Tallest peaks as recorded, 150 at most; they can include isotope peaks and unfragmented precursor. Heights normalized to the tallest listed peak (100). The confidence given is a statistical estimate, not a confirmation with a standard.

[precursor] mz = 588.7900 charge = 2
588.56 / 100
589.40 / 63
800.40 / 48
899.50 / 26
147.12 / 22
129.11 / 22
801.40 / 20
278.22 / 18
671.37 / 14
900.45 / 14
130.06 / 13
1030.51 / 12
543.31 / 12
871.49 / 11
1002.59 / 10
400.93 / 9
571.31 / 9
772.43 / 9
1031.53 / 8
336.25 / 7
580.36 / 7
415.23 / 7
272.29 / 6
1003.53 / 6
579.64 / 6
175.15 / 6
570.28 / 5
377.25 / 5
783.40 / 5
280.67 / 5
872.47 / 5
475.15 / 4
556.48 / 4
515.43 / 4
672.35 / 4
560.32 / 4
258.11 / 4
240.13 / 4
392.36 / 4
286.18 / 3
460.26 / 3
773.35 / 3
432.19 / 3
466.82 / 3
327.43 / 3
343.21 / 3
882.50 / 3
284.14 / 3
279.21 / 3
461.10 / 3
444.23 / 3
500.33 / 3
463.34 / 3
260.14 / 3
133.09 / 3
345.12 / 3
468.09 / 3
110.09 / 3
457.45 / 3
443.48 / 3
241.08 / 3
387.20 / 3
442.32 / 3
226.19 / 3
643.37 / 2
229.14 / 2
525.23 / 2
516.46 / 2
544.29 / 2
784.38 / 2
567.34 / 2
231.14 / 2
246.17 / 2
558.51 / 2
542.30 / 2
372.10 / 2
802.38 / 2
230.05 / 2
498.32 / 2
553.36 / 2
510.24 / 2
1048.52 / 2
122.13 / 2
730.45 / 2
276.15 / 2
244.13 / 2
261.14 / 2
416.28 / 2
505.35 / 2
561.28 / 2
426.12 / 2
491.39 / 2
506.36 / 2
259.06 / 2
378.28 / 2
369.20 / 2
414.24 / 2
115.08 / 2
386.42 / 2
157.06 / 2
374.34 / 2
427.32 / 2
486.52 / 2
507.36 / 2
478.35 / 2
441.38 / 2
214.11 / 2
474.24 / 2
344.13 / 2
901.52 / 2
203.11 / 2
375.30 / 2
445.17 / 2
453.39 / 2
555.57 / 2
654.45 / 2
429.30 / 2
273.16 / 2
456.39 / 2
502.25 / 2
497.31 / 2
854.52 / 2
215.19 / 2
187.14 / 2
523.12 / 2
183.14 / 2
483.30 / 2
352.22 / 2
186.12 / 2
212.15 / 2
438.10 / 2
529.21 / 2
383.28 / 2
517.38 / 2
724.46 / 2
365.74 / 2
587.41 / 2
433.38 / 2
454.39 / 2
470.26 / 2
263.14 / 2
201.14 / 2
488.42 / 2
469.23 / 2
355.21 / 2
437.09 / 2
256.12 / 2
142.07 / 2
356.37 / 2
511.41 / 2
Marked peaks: 147.12 is y1 +K, 278.22 is y2 +M, 377.25 is y3 +V, 286.18 is b2 +RE, 415.23 is b3 +E, 543.31 is b4 +Q, 272.29 is b4++, 671.37 is b5 +Q, 336.25 is b5++, 800.40 is b6 +E, 400.93 is b6++, 899.50 is b7 +V, 1030.51 is b8 +M, 783.40 is b6-NH3, 129.11 is a1, 387.20 is a3, 772.43 is a6, 871.49 is a7, 1002.59 is y8-H2O or a8, 579.64 is precursor-H2O++, 416.28 is b3 iso1, 544.29 is b4 iso1, 672.35 is b5 iso1, 784.38 is b6-NH3 iso1, 801.40 is b6 iso1, 900.45 is b7 iso1, 1031.53 is b8 iso1
Proposed peptide: REEQQEVMK
ID confidence: firm
Molecular formula: C47H81N15O18S
Mass error: +4.2 ppm
Intensity explained: 39%
Bond coverage: 7 of 8
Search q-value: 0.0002
Taxon: Trypanosoma brucei
Order not shown by the fragments: R1-E2

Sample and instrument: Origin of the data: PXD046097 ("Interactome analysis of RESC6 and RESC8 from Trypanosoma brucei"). The biological source of the sample is Trypanosoma brucei. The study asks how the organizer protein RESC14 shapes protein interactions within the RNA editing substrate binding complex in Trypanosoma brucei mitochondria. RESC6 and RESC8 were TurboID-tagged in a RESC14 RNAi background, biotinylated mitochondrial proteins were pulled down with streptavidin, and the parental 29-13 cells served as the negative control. Sample details: strain: procyclic form 29-13; material: mitochondrial extract; extract: streptavidin pulldown of biotinylated proteins; genotype: RESC8-TurboID, RESC14 RNAi. Digested with trypsin. Tandem mass spectra were obtained on Orbitrap Fusion Lumos by means of HCD fragmentation. Fragments were measured at unit resolution, so match them within 0.5 m/z.